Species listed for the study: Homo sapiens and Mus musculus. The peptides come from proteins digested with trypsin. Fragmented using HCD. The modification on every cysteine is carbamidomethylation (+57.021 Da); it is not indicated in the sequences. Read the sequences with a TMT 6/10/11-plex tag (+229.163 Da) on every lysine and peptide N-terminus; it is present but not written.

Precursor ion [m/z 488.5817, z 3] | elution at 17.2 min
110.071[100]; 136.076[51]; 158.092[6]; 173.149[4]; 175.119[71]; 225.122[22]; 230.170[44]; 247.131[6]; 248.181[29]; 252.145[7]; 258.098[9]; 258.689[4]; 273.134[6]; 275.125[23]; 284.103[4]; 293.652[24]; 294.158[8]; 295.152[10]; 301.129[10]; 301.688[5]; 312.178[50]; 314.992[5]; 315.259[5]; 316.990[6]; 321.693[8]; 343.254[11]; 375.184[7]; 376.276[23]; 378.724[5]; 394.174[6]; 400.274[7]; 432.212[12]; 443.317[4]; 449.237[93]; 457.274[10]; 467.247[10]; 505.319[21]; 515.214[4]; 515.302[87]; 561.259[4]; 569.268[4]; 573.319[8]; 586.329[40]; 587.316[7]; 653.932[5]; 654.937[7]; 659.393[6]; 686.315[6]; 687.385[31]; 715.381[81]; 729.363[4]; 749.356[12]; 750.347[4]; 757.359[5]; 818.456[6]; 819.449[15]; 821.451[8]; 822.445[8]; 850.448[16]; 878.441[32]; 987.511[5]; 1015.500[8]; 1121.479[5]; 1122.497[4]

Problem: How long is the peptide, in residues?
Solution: Peptide length = 10 residues.

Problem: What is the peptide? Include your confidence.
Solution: {"LGDAEYHHHR": "almost certain, 99%"}

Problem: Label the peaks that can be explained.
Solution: 175.119 -> y1 +R, 312.178 -> y2 +H, 449.237 -> y3 +H, 225.122 -> y3++, 293.652 -> y4++ +H, 749.356 -> y5 +Y, 375.184 -> y5++, 1121.479 -> y9, 343.254 -> b1 +L, 400.274 -> b2 +G, 515.302 -> b3 +D, 715.381 -> b5 +AE, 878.441 -> b6 +Y, 1015.500 -> b7 +H, 158.092 -> y1-NH3, 295.152 -> y2-NH3, 432.212 -> y3-NH3, 569.268 -> y4-NH3, 315.259 -> a1, 687.385 -> a5, 850.448 -> a6, 987.511 -> a7, 247.131 -> HH-CO internal, 273.134 -> YH-CO internal, 275.125 -> HH internal, 301.129 -> YH internal, 110.071 -> imm(H), 136.076 -> imm(Y), 230.170 -> intact tag

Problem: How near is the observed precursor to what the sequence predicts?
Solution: Calculated m/z: 488.5829; error: -2.4 ppm.

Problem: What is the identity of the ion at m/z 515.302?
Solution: m/z 515.302 is labelled b3, which refers to the first 3 residues (LGD), charge 1+.